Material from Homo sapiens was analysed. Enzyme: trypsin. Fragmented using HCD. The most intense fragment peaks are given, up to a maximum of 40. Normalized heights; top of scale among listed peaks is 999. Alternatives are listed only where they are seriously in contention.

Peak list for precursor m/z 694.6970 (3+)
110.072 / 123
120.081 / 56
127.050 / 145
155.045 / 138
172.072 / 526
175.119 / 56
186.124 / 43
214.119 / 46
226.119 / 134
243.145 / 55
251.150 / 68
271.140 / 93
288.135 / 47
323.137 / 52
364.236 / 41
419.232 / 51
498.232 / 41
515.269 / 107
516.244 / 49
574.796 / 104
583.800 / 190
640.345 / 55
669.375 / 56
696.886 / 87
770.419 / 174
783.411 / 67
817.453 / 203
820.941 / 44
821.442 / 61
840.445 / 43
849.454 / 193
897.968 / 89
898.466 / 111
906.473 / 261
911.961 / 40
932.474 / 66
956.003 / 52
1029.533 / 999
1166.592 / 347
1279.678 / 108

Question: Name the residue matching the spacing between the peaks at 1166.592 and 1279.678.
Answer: Difference 113.086, in line with leucine or isoleucine (L/I) (residue mass 113.084).

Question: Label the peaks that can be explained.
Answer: H immonium (110.072), F immonium (120.081), b2-17 (155.045), b2 (172.072), y1 (175.119), internal-NV-28 (186.124), internal-NV (214.119), a3 (243.145), internal-IH (251.150), b3 (271.140), internal-IIH (364.236), internal-GTFI (419.232), y10^2+ (515.269), y11-18^2+ (574.796), y11^2+ (583.800), y12^2+ (640.345), y13^2+ (696.886), y14^2+ (770.419), y8 (817.453), y15^2+ (820.941), y15^2+ iso1 (821.442), y16-18^2+ (840.445), y16^2+ (849.454), y17-17^2+ (897.968), y17-17^2+ iso1 (898.466), y17^2+ (906.473), y9 (932.474), y18^2+ (956.003), y10 (1029.533), y11 (1166.592), y12 (1279.678)

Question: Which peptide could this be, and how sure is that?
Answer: GNVNGTFIIHPDSGNLTVAR
How sure: confident
Runners-up: nothing close

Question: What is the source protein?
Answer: Cadherin-related family member 5 (CDHR5, Q9HBB8), residues 294 to 313.

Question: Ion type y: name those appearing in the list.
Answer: y1, y8, y9, y10, y11, y12, y13, y14, y15, y16, y17 and y18.